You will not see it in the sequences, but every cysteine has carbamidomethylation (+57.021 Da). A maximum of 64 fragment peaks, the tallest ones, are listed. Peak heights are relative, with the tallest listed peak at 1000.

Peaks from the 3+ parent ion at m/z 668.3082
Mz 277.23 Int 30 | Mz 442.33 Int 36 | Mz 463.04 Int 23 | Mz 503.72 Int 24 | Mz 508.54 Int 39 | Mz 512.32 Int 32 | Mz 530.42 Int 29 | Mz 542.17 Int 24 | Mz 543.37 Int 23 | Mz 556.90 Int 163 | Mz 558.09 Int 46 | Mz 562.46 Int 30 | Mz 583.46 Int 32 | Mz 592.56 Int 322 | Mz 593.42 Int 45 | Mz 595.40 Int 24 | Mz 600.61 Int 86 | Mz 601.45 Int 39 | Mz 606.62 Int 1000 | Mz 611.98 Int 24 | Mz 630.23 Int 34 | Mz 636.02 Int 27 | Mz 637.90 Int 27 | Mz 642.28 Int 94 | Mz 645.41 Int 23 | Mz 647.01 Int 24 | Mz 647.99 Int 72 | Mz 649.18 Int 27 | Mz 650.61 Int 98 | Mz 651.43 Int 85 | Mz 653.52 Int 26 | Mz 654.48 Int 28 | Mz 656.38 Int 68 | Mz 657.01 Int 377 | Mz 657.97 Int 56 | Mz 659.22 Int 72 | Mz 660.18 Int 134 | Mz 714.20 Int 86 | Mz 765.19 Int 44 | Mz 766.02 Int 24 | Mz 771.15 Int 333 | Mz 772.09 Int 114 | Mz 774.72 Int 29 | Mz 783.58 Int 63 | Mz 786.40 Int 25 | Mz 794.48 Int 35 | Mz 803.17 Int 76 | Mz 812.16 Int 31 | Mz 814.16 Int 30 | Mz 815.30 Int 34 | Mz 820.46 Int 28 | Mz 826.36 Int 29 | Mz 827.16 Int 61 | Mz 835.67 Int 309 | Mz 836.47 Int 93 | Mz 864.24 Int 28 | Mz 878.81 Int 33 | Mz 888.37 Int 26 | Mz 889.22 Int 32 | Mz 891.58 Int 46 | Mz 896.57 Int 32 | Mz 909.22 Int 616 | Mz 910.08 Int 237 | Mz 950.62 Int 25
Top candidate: GEFENNEAPHEVFQLDK [99%]
Molecular formula: C88H127N23O31; Theoretical neutral mass: 2001.9068 Da
Peak assignments:
650.61: y5
556.90: y9 2+
592.56: y10 2+
657.01: y11 2+
714.20: y12 2+
771.15: y13 2+
835.67: y14 2+
909.22: y15 2+
606.62: y15 3+
463.04: b4
820.46: b7
600.61: y15-H2O 3+ or y15-NH3 3+

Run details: Organism(s): Magallana gigas. Sample details: material: gill mitochondria; extract: phosphoprotein-enriched mitochondrial proteins. Peptides were generated by digestion with trypsin. Fragments were measured at unit resolution, so match them within 0.5 m/z.